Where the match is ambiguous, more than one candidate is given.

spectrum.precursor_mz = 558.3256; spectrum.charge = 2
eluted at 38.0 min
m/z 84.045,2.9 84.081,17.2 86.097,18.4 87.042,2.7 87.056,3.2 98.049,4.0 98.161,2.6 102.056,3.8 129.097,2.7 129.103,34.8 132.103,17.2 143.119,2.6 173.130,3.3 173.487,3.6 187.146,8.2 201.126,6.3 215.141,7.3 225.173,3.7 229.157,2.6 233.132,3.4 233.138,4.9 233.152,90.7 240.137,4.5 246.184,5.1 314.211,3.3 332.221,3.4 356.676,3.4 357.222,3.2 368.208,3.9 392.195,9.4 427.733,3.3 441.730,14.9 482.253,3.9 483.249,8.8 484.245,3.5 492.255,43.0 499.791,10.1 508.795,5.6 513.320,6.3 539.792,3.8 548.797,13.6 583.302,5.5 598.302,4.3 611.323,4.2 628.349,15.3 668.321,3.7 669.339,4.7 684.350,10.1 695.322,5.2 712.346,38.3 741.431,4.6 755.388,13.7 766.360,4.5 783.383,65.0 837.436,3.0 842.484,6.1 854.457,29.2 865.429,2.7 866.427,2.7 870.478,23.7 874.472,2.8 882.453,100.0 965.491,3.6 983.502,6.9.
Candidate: RLKDDLEKV
Assignment confidence: 90%
Other candidates: none close
Modifications: none | Share of listed intensity explained: 16% | Bonds covered: 5 of 8 | From protein: Pericentrin (PCNT, O95613) | Position in protein: 711-719 | Organism: Homo sapiens
Peak labels: y2 +KV at 246.184, b4 at 513.320, b5 +D at 628.349, b6 +L at 741.431, b7 +E at 870.478, b8^2+ +K at 499.791, y2-NH3 at 229.157, y3-H2O at 357.222, b5-NH3 at 611.323, a7 at 842.484, imm E-H2O at 84.045, imm K-NH3 at 84.081, imm L/I at 86.097, imm E at 102.056

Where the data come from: Sample species: Homo sapiens. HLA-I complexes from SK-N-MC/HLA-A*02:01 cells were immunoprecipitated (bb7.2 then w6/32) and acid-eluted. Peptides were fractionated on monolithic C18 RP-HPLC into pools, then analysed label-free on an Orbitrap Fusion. Conditions of this sample: run type: fraction series; strain: SK-N-MC expressing HLA-A*02:01; material: cells; health: Ewing sarcoma; treatment: interferon gamma; dose: 100 IU/mL; time: 24 h; extract: HLA class I peptides (bb7.2 immunoprecipitation); fraction: 4. Protease treatment was omitted before the peptides were measured. Fragmentation by HCD; spectra measured on Orbitrap Fusion.